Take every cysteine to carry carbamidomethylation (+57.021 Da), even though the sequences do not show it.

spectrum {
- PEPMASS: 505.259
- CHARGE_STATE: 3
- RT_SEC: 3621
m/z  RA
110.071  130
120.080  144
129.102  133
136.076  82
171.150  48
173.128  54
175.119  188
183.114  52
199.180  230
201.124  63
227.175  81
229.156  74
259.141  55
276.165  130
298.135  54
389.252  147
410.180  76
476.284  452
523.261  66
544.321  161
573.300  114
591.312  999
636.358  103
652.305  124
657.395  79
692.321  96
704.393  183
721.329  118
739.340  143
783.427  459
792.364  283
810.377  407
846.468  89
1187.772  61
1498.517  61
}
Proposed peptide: GGASHLESAIDSLTR
Certainty: 99%
Mods: none
Share of listed intensity explained: 66%
Bond coverage: 10 of 14
Neutral mass: 1512.755 Da
Order taken from the database: G1-H5
Peak identities: imm(H) at 110.071; internal SL-CO at 173.128; y1 at 175.119; internal SL-H2O at 183.114; internal SL at 201.124; y2-NH3 at 259.141; y2 at 276.165; y3 at 389.252; b5 at 410.180; y4 at 476.284; b6 at 523.261; y5-H2O at 573.300; y5 at 591.312; b7 at 652.305; y6 at 704.393; b8-H2O at 721.329; b8 at 739.340; b9-H2O at 792.364; b9 at 810.377

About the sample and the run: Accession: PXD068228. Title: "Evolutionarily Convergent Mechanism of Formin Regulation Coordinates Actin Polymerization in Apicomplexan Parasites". This one is from Toxoplasma gondii ME49. Recorded for this sample: strain: ME49; extract: in-gel tryptic digest. Proteins were cut into peptides with trypsin. MS instrument: Orbitrap Eclipse.